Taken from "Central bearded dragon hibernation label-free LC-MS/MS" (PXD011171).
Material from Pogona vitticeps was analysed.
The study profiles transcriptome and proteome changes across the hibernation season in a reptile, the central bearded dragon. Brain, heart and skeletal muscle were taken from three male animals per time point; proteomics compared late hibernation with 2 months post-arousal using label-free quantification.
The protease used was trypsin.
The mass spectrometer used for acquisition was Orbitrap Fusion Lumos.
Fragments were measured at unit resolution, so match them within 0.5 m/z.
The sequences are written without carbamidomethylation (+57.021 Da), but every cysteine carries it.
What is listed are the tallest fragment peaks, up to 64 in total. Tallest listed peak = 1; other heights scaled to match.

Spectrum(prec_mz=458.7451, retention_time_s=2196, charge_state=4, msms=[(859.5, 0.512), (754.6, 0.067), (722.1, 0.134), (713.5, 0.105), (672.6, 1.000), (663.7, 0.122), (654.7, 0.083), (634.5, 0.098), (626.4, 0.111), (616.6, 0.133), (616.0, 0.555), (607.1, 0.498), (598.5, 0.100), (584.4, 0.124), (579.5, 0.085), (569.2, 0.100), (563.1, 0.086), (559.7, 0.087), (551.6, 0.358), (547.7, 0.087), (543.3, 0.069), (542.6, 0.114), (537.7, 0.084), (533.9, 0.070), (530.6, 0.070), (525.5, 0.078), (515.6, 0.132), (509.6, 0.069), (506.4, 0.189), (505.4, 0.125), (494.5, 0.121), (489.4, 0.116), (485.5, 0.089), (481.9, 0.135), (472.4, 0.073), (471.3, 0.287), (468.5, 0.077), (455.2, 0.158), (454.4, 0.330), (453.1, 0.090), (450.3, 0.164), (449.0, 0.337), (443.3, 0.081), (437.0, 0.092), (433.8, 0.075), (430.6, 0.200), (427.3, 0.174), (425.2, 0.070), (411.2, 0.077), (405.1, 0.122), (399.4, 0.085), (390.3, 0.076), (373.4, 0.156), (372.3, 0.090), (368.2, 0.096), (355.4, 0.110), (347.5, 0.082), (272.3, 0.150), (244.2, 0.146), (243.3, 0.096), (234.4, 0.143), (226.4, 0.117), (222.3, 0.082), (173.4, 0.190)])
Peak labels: 234.4 -> y2, 347.5 -> y3, 390.3 -> b3, 411.2 -> y11 3+, 430.6 -> y8 2+, 449.0 -> y12 3+, 454.4 -> p-H2O 4+, 471.3 -> b4-H2O, 472.4 -> b4-H2O isotope, 489.4 -> b4, 494.5 -> y9 2+, 505.4 -> y5, 533.9 -> b14 3+, 551.6 -> y10 2+, 584.4 -> b5-H2O, 607.1 -> y11-H2O 2+, 616.0 -> y11 2+, 634.5 -> y6, 672.6 -> y12 2+, 722.1 -> y13 2+, 859.5 -> y8
Candidates, best first:
1. QCTVLENKPKESALSK 0.99
Precursor mass error: +0.2 ppm | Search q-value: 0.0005 | Protein: Protein phosphatase 1 regulatory subunit 1B (PPP1R1B, A0A6J0U2M2) | Location: 152-167 | Stretches of unproven order: Q1-T3, P9-K10, S12-A13, S15-K16